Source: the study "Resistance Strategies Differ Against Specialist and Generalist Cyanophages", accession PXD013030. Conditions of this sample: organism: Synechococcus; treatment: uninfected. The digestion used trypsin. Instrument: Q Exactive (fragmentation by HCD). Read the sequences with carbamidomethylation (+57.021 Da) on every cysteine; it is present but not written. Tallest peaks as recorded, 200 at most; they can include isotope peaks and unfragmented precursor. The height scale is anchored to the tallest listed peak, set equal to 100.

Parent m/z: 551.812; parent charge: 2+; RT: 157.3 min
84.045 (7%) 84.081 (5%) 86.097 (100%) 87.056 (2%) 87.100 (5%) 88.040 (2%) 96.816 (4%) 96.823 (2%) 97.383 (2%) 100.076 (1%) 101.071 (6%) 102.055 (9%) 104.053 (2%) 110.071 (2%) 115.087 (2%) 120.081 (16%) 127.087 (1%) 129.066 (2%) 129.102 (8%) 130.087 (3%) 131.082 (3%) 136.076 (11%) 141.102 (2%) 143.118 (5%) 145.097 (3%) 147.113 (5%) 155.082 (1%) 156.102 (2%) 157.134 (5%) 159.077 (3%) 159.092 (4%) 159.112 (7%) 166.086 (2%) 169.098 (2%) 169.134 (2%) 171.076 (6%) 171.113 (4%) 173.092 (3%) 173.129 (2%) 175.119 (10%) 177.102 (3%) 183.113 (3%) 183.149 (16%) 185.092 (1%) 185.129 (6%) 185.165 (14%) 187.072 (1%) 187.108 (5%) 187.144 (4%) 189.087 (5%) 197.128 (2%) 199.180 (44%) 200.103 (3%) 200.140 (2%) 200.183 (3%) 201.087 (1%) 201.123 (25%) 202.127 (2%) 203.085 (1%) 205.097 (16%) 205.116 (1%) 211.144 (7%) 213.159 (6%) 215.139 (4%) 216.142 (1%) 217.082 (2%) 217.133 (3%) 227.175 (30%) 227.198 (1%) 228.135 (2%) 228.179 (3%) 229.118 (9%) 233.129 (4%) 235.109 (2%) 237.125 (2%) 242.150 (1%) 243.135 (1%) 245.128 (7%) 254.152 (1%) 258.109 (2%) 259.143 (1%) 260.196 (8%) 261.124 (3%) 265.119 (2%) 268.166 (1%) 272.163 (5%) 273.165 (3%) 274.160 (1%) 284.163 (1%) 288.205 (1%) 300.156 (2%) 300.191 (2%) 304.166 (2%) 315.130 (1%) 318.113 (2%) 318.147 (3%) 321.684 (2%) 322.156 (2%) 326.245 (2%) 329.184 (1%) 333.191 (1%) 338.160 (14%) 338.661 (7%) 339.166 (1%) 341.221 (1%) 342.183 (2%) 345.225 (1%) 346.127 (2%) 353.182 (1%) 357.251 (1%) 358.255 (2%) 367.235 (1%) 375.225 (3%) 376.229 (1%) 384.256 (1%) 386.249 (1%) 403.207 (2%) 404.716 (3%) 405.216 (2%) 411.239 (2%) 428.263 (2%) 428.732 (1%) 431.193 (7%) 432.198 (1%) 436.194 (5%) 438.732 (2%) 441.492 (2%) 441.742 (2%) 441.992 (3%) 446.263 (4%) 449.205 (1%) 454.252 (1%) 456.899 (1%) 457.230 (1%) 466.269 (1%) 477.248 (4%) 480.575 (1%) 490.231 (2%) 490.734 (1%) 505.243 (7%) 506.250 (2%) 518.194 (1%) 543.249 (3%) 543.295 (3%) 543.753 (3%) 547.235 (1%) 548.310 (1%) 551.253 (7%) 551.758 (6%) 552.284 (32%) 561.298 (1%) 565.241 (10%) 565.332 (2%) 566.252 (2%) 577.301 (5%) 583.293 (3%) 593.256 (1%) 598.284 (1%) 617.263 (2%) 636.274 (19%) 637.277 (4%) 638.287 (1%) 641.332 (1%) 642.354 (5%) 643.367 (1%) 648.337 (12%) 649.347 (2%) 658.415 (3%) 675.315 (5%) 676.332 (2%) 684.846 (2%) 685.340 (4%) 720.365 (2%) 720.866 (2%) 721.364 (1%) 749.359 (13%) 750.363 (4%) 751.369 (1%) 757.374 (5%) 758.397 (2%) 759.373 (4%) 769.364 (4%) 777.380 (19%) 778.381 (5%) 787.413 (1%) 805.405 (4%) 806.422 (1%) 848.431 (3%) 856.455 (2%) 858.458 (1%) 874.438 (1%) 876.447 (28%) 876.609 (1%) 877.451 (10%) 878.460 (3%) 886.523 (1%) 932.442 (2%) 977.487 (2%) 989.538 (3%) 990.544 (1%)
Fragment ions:
* 147.113 = y1+
* 260.196 = y2+
* 375.225 = y3+
* 446.263 = y4+
* 577.301 = y5+
* 648.337 = y6+
* 777.380 = y7+
* 876.447 = y8+
* 438.732 = y8++
* 989.538 = y9+
* 227.175 = b2+
* 326.245 = b3+
* 129.102 = y1-H2O+
* 130.087 = y1-NH3+
* 759.373 = y7-H2O+
* 199.180 = a2+
* 543.295 = p-NH3++
* 300.156 = int. VEA
* 318.113 = int. MAD
* 431.193 = int. VEAM
* 84.045 = Imm-E-H2O
* 84.081 = Imm-K-NH3
* 86.097 = Imm-L/I
* 88.040 = Imm-D
* 102.055 = Imm-E
* 104.053 = Imm-M
* 87.100 = Imm-L/I 13C
* 200.183 = a2+ 13C
* 228.179 = b2+ 13C
* 376.229 = y3+ 13C
* 432.198 = int. VEAM 13C
* 778.381 = y7+ 13C
* 877.451 = y8+ 13C
* 878.460 = y8+ 13C2
* 990.544 = y9+ 13C
Peptide candidates:
1) LLVEAMADLK (99%)
PTMs: none; Explained intensity: 38%; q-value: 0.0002
Probable co-eluting peptide: IVYTAQEVLAETCR [z=3] - y1+ 175.119, b2+ 213.159, y3+ 436.194, b5+ 548.310, y4+ 565.241, y5+ 636.274, y6+ 749.359, b7+ 805.405, y7+ 848.431